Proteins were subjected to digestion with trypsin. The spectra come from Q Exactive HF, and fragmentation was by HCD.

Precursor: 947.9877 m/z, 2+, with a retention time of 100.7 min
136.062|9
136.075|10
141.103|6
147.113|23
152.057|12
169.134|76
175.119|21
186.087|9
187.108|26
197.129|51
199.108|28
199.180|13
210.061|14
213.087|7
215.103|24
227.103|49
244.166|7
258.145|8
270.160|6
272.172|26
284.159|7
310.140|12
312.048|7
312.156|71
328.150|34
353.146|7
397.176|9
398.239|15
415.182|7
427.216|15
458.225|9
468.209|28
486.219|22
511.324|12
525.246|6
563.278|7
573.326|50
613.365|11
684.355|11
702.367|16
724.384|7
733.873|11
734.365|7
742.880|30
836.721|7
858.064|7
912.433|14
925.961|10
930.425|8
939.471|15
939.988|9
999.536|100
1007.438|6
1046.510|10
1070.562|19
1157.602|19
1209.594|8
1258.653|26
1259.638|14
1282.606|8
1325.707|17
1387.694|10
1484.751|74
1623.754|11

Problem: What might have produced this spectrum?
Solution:
  DVPVPETSAPTVEPTVEK: 0.99

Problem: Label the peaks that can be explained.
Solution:
| m/z | ion |
|---|---|
| 147.113 | y1 |
| 169.134 | int(VP-CO) |
| 187.108 | a2 |
| 197.129 | int(VP) |
| 199.108 | int(PT) |
| 215.103 | b2 |
| 227.103 | int(PE) |
| 258.145 | y2-H2O |
| 284.159 | a3 |
| 310.140 | int(PET-H2O) |
| 312.156 | b3 |
| 328.150 | int(PET) |
| 415.182 | int(PETS) |
| 486.219 | int(PETSA) |
| 573.326 | y5 |
| 684.355 | y6-H2O |
| 702.367 | y6 |
| 733.873 | y14-H2O 2+ |
| 734.365 | y14-NH3 2+ |
| 742.880 | y14 2+ |
| 939.471 | parent-NH3 2+ |
| 999.536 | y9 |
| 1157.602 | y11 |
| 1258.653 | y12 |
| 1387.694 | y13 |
| 1484.751 | y14 |

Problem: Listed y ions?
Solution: y1, y5, y6, y9, y11, y12, y13 and y14.

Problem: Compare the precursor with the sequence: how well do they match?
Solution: Theory gives m/z 947.9858; the error is then +2.0 ppm.

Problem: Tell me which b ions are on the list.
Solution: b2 and b3.